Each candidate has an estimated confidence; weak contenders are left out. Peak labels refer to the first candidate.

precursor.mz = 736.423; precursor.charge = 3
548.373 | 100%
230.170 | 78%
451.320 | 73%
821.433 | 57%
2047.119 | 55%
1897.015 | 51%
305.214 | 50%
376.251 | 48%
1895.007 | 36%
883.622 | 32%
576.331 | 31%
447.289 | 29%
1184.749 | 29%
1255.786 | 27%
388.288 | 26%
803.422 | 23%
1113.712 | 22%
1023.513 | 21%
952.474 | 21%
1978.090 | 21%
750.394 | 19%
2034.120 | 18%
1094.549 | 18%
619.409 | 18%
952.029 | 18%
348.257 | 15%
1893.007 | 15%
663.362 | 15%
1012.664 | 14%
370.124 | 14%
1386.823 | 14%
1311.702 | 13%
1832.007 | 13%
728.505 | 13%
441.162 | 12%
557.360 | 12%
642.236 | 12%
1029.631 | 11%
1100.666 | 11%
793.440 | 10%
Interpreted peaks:
451.320,y1
883.622,y2
1012.664,y3
1113.712,y4
557.360,y4(2+)
1184.749,y5
1255.786,y6
1386.823,y7
1832.007,y12
376.251,b1
447.289,b2
576.331,b3
663.362,b4
750.394,b5
821.433,b6
952.474,b7
1023.513,b8
1094.549,b9
803.422,b6-18
348.257,a1
793.440,a6
305.214,intact tag
Peptide: [+304.2071]-AAESSAMAATEK[+304.2071]K[+304.2071] (confidence 99%)
Modifications: a TMTpro tag on the N-terminus, a TMTpro tag on K12 and a TMTpro tag on K13
Formula: C76[13C]21H166N18[15N]6O30S
Explained intensity: 53%
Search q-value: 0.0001
Protein: NADH dehydrogenase [ubiquinone] 1 alpha subcomplex subunit 7 (Ndufa7, Q9Z1P6)
Location: 81-93
Neutral mass: 2206.247 Da

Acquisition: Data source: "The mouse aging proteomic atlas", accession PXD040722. Sampled organism(s): Mus musculus. Recorded for this sample: strain: C57BL/6J; genotype: wild type; mixed in run: ages 6, 15, 24 and 30 months. The protease here was trypsin. Note that the instrument was Orbitrap Fusion Lumos.